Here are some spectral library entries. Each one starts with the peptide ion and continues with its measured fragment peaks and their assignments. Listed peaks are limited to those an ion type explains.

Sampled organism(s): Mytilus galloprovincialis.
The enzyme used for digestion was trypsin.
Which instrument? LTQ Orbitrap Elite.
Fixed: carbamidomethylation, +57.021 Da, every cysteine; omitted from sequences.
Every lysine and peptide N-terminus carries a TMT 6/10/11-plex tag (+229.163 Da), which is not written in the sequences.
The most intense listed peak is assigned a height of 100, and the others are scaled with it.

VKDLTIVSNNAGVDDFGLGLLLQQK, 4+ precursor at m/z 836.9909
120.081 59 imm F
186.088 9 internal-NA
199.181 13 internal-LL-CO
202.083 10 internal-SN
215.103 14 internal-VD
227.177 8 internal-LL
230.170 58 whole tag
376.276 78 y1
401.267 18 b3²⁺
487.310 18 y2-NH3
504.336 75 y2
508.330 28 b5²⁺
615.367 28 y3-NH3
632.394 100 y3
648.921 17 b8-H2O²⁺
705.940 12 b9-H2O²⁺
745.479 86 y4
771.967 54 b10²⁺
798.966 9 b11-NH3²⁺
801.520 17 b3
858.562 50 y5
992.042 9 b15-NH3²⁺
1000.556 22 b15²⁺
1015.654 23 b5
1028.667 19 y7
1128.733 90 b6
1227.797 64 b7
1314.842 39 b8
1428.880 46 b9
1613.971 55 b11
Probability: 0.99